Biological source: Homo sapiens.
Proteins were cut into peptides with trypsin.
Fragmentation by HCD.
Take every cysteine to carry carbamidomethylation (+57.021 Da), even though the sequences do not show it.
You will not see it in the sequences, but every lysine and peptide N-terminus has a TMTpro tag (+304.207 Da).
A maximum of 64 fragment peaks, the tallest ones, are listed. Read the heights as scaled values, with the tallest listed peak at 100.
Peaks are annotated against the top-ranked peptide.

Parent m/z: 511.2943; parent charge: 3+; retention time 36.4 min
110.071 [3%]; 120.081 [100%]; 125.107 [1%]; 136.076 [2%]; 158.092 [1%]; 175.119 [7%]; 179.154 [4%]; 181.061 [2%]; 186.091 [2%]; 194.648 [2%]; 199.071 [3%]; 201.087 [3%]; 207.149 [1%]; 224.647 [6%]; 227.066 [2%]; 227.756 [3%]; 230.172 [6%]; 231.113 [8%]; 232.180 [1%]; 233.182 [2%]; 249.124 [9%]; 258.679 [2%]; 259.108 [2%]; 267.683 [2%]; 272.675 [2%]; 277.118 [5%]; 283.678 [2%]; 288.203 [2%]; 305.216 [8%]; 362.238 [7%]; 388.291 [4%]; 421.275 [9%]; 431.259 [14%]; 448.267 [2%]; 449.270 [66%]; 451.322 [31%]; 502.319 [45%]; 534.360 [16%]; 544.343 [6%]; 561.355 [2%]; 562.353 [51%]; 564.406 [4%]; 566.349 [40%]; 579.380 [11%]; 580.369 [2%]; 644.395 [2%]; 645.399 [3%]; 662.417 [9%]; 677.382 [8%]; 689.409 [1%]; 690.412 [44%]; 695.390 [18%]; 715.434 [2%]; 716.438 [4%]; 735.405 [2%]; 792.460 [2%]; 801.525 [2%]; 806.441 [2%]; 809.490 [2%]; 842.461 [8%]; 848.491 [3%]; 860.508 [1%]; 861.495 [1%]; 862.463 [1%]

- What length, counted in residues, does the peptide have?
  8 residues long.

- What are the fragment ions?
  451.322 → y1 +K
566.349 → y2 +D
283.678 → y2^2+
695.390 → y3 +E
842.461 → y4 +F
362.238 → b1 +G
449.270 → b2 +S
562.353 → b3 +L
690.412 → b4 +Q
677.382 → y3-18
431.259 → b2-18
544.343 → b3-18
421.275 → a2
534.360 → a3
662.417 → a4
249.124 → internal FE-28
259.108 → internal FE-18
277.118 → internal FE
120.081 → F immonium
305.216 → tag ion

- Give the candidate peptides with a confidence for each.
  - GSLQFEDK | firm

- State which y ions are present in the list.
  y1, y2, y3 and y4.

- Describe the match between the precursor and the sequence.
  The calculated m/z comes out at 511.2919, for an error of +4.7 ppm.